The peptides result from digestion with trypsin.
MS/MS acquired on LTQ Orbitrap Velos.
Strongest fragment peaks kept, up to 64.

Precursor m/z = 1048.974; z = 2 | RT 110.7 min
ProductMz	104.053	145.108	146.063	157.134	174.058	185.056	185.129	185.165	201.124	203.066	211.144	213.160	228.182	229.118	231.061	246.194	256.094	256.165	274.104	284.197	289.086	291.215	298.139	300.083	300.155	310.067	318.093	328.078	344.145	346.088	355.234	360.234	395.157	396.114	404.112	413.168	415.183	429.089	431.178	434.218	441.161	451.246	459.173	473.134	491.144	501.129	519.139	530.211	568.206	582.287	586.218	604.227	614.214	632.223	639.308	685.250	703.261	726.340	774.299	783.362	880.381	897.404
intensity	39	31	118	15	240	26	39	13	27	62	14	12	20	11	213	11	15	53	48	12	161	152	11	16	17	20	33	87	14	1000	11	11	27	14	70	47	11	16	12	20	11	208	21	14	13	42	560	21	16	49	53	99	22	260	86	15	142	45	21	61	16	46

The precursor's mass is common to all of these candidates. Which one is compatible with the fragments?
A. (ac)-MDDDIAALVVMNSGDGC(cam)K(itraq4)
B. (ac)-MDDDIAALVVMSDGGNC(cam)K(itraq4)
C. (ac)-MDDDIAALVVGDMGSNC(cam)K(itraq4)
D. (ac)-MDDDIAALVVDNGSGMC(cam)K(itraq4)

Best fit: D
Matched fragment ions of the b and y series: 9 for A, 9 for B, 9 for C and 14 for D.

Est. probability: 99%
Identified fragments:
  291.215 y1
  451.246 y2
  582.287 y3
  639.308 y4
  726.340 y5
  783.362 y6
  897.404 y7
  174.058 b1
  289.086 b2
  404.112 b3
  519.139 b4
  632.223 b5
  703.261 b6
  774.299 b7
  434.218 y2-17
  880.381 y7-17
  501.129 b4-18
  614.214 b5-18
  685.250 b6-18
  146.063 a1
  491.144 a4
  604.227 a5
  157.134 int IA-28
  185.129 int IA
  185.165 int LV-28
  201.124 int DI-28
  203.066 int DD-28
  213.160 int LV
  229.118 int DI
  231.061 int DD
  256.165 int IAA
  284.197 int ALV
  300.155 int DIA
  344.145 int DDI
  346.088 int DDD
  355.234 int AALV
  415.183 int DDIA
  459.173 int DDDI
  104.053 imm. M
  145.108 intact tag